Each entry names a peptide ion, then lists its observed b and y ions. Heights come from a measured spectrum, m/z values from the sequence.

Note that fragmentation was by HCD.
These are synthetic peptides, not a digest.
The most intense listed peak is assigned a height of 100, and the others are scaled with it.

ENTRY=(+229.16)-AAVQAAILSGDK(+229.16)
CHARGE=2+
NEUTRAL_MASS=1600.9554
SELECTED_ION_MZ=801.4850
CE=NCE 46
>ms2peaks
peak 301.207 I=73.00 = b1
peak 372.244 I=100.00 = b2
peak 376.276 I=74.02 = y1
peak 471.313 I=49.00 = b3
peak 491.303 I=5.00 = y2
peak 548.324 I=10.00 = y3
peak 599.371 I=48.00 = b4
peak 635.356 I=15.00 = y4
peak 670.409 I=33.01 = b5
peak 741.446 I=28.00 = b6
peak 748.440 I=9.00 = y5
peak 854.530 I=5.00 = b7
peak 861.524 I=3.00 = y6
peak 932.561 I=2.00 = y7
peak 967.614 I=1.00 = b8
peak 1003.599 I=1.00 = y8
peak 1131.657 I=1.00 = y9

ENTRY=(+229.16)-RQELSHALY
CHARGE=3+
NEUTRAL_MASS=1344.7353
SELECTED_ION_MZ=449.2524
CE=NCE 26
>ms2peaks
peak 182.081 I=7.00 = y1
peak 295.165 I=7.00 = y2
peak 422.248 I=5.00 = b5(2+)
peak 490.777 I=85.99 = b6(2+)
peak 526.296 I=100.00 = b7(2+)
peak 582.838 I=12.00 = b8(2+)
peak 843.489 I=2.00 = b5

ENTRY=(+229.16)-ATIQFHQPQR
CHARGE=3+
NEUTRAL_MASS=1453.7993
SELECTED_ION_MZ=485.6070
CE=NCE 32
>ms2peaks
peak 175.119 I=22.00 = y1
peak 200.619 I=1.00 = y3(2+)
peak 301.207 I=5.00 = b1
peak 303.178 I=3.00 = y2
peak 333.178 I=26.00 = y5(2+)
peak 400.230 I=100.00 = y3
peak 402.255 I=32.01 = b2
peak 406.712 I=7.00 = y6(2+)
peak 464.266 I=24.00 = b6(2+)
peak 470.741 I=1.00 = y7(2+)
peak 515.339 I=47.00 = b3
peak 527.283 I=1.00 = y8(2+)
peak 528.289 I=85.99 = y4
peak 576.822 I=1.00 = b8(2+)
peak 577.807 I=2.00 = y9(2+)
peak 640.851 I=4.00 = b9(2+)
peak 643.398 I=71.00 = b4
peak 665.348 I=43.99 = y5
peak 790.466 I=50.00 = b5
peak 812.416 I=22.00 = y6
peak 927.525 I=4.00 = b6
peak 940.475 I=4.00 = y7

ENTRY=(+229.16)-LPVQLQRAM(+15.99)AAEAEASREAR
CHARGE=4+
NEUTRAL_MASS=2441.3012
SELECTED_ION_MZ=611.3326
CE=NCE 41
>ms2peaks
peak 175.119 I=48.00 = y1
peak 246.156 I=87.01 = y2
peak 266.154 I=2.00 = y4(2+)
peak 309.670 I=3.00 = y5(2+)
peak 340.169 I=1.00 = y9(3+)
peak 343.254 I=100.00 = b1
peak 345.188 I=60.99 = y6(2+)
peak 375.199 I=11.00 = y3
peak 409.709 I=2.00 = y7(2+)
peak 440.307 I=5.00 = b2
peak 445.228 I=52.98 = y8(2+)
peak 509.749 I=5.00 = y9(2+)
peak 532.843 I=10.00 = b7(2+)
peak 539.375 I=35.01 = b3
peak 545.268 I=14.00 = y10(2+)
peak 568.361 I=5.00 = b8(2+)
peak 580.786 I=35.01 = y11(2+)
peak 641.879 I=5.00 = b9(2+)
peak 667.434 I=34.01 = b4
peak 677.397 I=6.00 = b10(2+)
peak 689.369 I=3.00 = y6
peak 700.692 I=6.00 = y19(3+)
peak 712.916 I=4.00 = b11(2+)
peak 733.058 I=2.00 = b18(3+)
peak 777.437 I=8.00 = b12(2+)
peak 780.518 I=8.00 = b5
peak 877.477 I=2.00 = b14(2+)
peak 889.449 I=2.00 = y8
peak 908.577 I=4.00 = b6

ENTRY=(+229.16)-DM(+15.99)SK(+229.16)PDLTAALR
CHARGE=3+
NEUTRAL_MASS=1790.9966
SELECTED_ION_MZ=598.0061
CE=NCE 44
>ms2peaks
peak 175.119 I=100.00 = y1
peak 288.203 I=8.00 = y2
peak 345.197 I=49.00 = b1
peak 359.240 I=7.00 = y3
peak 430.277 I=15.00 = y4
peak 468.765 I=9.00 = b4(2+)
peak 492.233 I=1.00 = b2
peak 531.325 I=9.00 = y5
peak 574.805 I=11.00 = b6(2+)
peak 607.377 I=29.00 = y9(2+)
peak 631.347 I=2.00 = b7(2+)
peak 644.409 I=75.98 = y6
peak 650.893 I=13.00 = y10(2+)
peak 681.871 I=4.00 = b8(2+)
peak 724.411 I=1.00 = y11(2+)
peak 759.436 I=5.00 = y7
peak 856.489 I=26.00 = y8

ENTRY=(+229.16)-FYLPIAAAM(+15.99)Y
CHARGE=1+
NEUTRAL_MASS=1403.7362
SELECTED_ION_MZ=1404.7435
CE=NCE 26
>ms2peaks
peak 377.239 I=9.00 = b1
peak 540.302 I=27.00 = b2
peak 542.228 I=4.00 = y5
peak 653.386 I=100.00 = b3
peak 750.439 I=6.00 = b4
peak 752.365 I=33.01 = y7
peak 863.523 I=31.01 = b5
peak 865.449 I=4.00 = y8
peak 934.560 I=35.01 = b6
peak 1005.597 I=32.01 = b7
peak 1076.634 I=25.00 = b8
peak 1223.670 I=7.00 = b9

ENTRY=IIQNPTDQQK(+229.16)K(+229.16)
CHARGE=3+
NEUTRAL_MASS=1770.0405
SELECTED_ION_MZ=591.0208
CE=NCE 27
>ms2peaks
peak 227.175 I=12.00 = b2
peak 355.234 I=14.00 = b3
peak 367.270 I=5.00 = y2(2+)
peak 376.276 I=5.00 = y1
peak 431.300 I=4.00 = y3(2+)
peak 469.277 I=6.00 = b4
peak 495.329 I=11.00 = y4(2+)
peak 552.843 I=7.00 = y5(2+)
peak 603.366 I=7.00 = y6(2+)
peak 651.893 I=100.00 = y7(2+)
peak 708.914 I=62.01 = y8(2+)
peak 772.943 I=52.00 = y9(2+)

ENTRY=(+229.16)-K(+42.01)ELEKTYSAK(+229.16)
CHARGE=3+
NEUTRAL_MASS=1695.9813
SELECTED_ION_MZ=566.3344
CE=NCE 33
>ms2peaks
peak 376.276 I=21.00 = y1
peak 447.313 I=26.00 = y2
peak 450.274 I=17.00 = b5(2+)
peak 500.797 I=10.00 = b6(2+)
peak 534.345 I=100.00 = y3
peak 582.329 I=2.00 = b7(2+)
peak 697.408 I=29.00 = y4
peak 771.445 I=2.00 = b4
peak 798.456 I=18.01 = y5
peak 899.540 I=1.00 = b5
peak 1000.588 I=1.00 = b6

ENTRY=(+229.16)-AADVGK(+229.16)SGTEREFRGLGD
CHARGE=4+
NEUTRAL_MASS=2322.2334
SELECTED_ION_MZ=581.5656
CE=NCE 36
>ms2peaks
peak 134.045 I=15.38 = y1
peak 191.066 I=20.87 = y2
peak 301.207 I=7.69 = b1
peak 372.244 I=4.39 = b2
peak 475.246 I=21.97 = y8(2+)
peak 487.271 I=73.63 = b3
peak 500.813 I=18.68 = b6(2+)
peak 510.960 I=10.99 = b11(3+)
peak 517.273 I=3.30 = y5
peak 539.767 I=3.30 = y9(2+)
peak 544.329 I=8.79 = b7(2+)
peak 553.974 I=5.49 = b12(3+)
peak 560.967 I=2.20 = y13(3+)
peak 572.840 I=21.97 = b8(2+)
peak 579.974 I=5.49 = y14(3+)
peak 586.340 I=4.39 = b4
peak 602.997 I=5.49 = b13(3+)
peak 612.997 I=100.00 = y15(3+)
peak 618.802 I=3.30 = y11(2+)
peak 623.364 I=12.08 = b9(2+)
peak 643.361 I=3.30 = b5
peak 651.339 I=4.39 = y16(3+)
peak 662.318 I=2.20 = y12(2+)
peak 664.341 I=15.38 = y6
peak 675.018 I=9.89 = y17(3+)
peak 687.885 I=16.48 = b10(2+)
peak 793.384 I=14.28 = y7
peak 840.947 I=4.39 = y13(2+)

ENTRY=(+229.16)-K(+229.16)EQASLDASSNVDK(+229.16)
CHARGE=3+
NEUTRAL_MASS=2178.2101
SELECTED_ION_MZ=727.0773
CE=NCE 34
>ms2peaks
peak 294.218 I=2.00 = b1(2+)
peak 358.739 I=9.00 = b2(2+)
peak 376.276 I=38.99 = y1
peak 422.768 I=12.00 = b3(2+)
peak 458.287 I=13.00 = b4(2+)
peak 491.303 I=28.00 = y2
peak 501.803 I=27.00 = b5(2+)
peak 558.345 I=15.00 = b6(2+)
peak 587.428 I=3.00 = b1
peak 590.371 I=14.00 = y3
peak 615.858 I=100.00 = b7(2+)
peak 651.377 I=29.00 = b8(2+)
peak 694.893 I=21.00 = b9(2+)
peak 704.414 I=13.00 = y4
peak 738.409 I=9.00 = b10(2+)
peak 791.446 I=17.00 = y5
peak 795.430 I=17.00 = b11(2+)
peak 844.529 I=2.00 = b3
peak 844.965 I=6.00 = b12(2+)
peak 878.478 I=15.00 = y6
peak 902.478 I=9.00 = b13(2+)
peak 915.566 I=2.00 = b4
peak 949.515 I=16.00 = y7
peak 1064.542 I=9.00 = y8
peak 1115.682 I=1.00 = b6
peak 1177.626 I=2.00 = y9
peak 1230.709 I=5.00 = b7
peak 1264.658 I=3.00 = y10
peak 1301.747 I=2.00 = b8
peak 1335.695 I=1.00 = y11